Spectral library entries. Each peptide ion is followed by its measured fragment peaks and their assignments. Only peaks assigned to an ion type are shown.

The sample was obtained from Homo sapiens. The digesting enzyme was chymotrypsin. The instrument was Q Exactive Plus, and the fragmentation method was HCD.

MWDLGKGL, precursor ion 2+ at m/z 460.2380
1. 104.053: 75 <immonium M>
2. 132.102: 5 <y1>
3. 159.091: 28 <immonium W>
4. 186.123: 68 <int(GK)>
5. 189.123: 4 <y2>
6. 201.123: 5 <int(DL-CO)>
7. 229.118: 5 <int(DL)>
8. 243.145: 2 <int(GKG)>
9. 286.139: 3 <int(DLG)>
10. 290.131: 100 <a2>
11. 299.207: 10 <y3-H2O>
12. 302.113: 15 <int(WD)>
13. 317.218: 18 <y3>
14. 318.126: 19 <b2>
15. 356.228: 4 <y4-H2O>
16. 374.239: 33 <y4>
17. 386.205: 16 <y7-NH3 2+>
18. 414.234: 9 <int(DLGK)>
19. 433.152: 11 <b3>
20. 472.218: 3 <int(WDLG)>
21. 487.322: 27 <y5>
22. 584.344: 6 <y6-H2O>
23. 602.350: 53 <y6>
24. 603.254: 1 <b5>
25. 788.428: 25 <y7>
Conf.: very high